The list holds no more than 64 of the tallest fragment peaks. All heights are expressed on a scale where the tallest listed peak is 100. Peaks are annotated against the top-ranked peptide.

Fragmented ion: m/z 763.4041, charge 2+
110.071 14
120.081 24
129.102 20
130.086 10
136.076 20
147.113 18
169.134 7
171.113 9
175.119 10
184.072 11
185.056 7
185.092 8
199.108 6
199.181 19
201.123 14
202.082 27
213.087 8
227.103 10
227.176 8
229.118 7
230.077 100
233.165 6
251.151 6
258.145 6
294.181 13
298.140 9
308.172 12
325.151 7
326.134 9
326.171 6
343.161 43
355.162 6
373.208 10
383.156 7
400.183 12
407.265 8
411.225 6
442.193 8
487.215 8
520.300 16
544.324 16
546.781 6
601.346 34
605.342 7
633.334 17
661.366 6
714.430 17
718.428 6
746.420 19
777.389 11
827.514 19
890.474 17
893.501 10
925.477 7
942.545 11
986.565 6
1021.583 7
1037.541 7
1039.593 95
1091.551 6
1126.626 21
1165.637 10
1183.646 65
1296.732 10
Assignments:
H immonium 110.071
F immonium 120.081
y1-18 129.102
y1-17 130.086
y1 147.113
int LG 171.113
int SP 185.092
int LL-28 199.181
int DL-28 201.123
a2 202.082
int PD 213.087
int LL 227.176
int DL 229.118
b2 230.077
int HL 251.151
int LGS 258.145
y2 294.181
int LGH 308.172
b3-18 325.151
b3-17 326.134
int PDL 326.171
b3 343.161
b4-17 383.156
b4 400.183
y3 407.265
b5 487.215
y9(2+) 520.300
y4 544.324
y5 601.346
int PDLLGH 633.334
y6 714.430
y7 827.514
y8 942.545
y9-18 1021.583
y9 1039.593
y10 1126.626
y11-18 1165.637
y11 1183.646
y12 1296.732
Peptide call: NDLGSPDLLGHLFK (confidence 0.99)
Modifications: none
Precursor mass error: +0.0 ppm
Bond coverage: 12 of 13
Residues whose order the peaks leave open: N1-D2

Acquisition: Proteins were subjected to digestion with trypsin. Instrument and fragmentation method: Orbitrap Exploris 480, HCD.